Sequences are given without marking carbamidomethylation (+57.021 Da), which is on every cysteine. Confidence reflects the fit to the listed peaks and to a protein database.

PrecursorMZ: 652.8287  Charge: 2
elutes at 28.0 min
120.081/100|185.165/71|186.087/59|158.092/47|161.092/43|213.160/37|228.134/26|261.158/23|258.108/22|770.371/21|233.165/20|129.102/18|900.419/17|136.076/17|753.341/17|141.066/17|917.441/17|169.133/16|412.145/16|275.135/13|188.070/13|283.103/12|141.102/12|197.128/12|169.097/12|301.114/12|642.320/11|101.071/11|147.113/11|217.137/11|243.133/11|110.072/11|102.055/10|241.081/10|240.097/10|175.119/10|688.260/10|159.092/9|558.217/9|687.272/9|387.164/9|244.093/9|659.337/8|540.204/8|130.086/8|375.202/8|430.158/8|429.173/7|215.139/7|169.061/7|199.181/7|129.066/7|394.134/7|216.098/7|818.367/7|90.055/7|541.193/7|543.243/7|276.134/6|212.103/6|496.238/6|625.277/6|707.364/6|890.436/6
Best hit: VLEGNEQFINAA
Certainty: high
Other possibilities: none in contention
Chemical formula: C57H89N15O20
Monoisotopic mass: 1303.6408 Da
Error: +1.5 ppm
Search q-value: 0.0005
Precursor neutral mass: 1303.643 Da
Order not shown by the fragments: V1-L2, E3-E6
Fragment assignments: 120.081 -> imm F; 185.165 -> a2; 161.092 -> y2; 213.160 -> b2; 258.108 -> y3-NH3; 770.371 -> b7; 900.419 -> b8-NH3; 753.341 -> b7-NH3; 917.441 -> b8; 275.135 -> y3; 283.103 -> internal EGN-H2O; 301.114 -> internal EGN; 642.320 -> b6; 101.071 -> imm Q; 102.055 -> imm E; 375.202 -> internal FIN; 430.158 -> internal EGNE; 429.173 -> internal GNEQ; 90.055 -> y1; 496.238 -> b5-NH3; 625.277 -> b6-NH3

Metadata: Digest: trypsin. The peptide ions were fragmented by HCD; the mass spectrometer was Q Exactive HF.